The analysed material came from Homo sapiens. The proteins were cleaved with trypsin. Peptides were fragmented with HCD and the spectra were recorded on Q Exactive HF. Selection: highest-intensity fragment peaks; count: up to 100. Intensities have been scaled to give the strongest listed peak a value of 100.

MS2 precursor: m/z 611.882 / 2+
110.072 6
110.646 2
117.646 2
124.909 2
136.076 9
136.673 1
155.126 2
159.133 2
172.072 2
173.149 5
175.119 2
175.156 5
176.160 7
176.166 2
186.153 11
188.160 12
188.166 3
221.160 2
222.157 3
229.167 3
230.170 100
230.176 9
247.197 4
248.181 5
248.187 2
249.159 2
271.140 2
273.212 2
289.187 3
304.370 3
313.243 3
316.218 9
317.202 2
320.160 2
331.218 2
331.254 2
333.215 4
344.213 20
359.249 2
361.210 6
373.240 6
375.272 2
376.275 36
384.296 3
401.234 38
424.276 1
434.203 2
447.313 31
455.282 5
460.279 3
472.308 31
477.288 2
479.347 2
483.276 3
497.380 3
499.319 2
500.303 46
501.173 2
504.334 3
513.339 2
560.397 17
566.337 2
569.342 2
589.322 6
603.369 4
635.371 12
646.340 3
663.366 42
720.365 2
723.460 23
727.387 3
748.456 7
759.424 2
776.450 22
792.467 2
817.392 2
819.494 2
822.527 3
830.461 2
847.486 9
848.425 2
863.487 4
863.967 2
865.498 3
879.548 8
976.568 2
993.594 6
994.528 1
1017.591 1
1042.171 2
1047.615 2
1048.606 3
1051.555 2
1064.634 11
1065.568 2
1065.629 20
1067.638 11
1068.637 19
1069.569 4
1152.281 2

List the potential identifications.
[+229.1629]-NGVYLAK[+229.1629] (confident, 99%)

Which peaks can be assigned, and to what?
376.275 is y1 +K[+229.1629], 447.313 is y2 +A, 560.397 is y3 +L, 723.460 is y4 +Y, 822.527 is y5 +V, 879.548 is y6 +G, 344.213 is b1 +[+229.1629]-N, 401.234 is b2 +G, 500.303 is b3 +V, 663.366 is b4 +Y, 776.450 is b5 +L, 847.486 is b6 +A, 359.249 is y1-NH3, 483.276 is b3-NH3, 646.340 is b4-NH3, 759.424 is b5-NH3, 830.461 is b6-NH3, 316.218 is a1, 373.240 is a2, 472.308 is a3, 635.371 is a4, 748.456 is a5, 819.494 is a6, 603.369 is precursor-NH3++, 320.160 is internal GVY, 136.076 is imm. Y, 230.170 is cleaved tag

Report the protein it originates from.
Ras GTPase-activating-like protein IQGAP1 (IQGAP1, P46940), residues 74 to 80; number of other genes with the same peptide: 1.

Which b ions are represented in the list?
b1, b2, b3, b4, b5 and b6.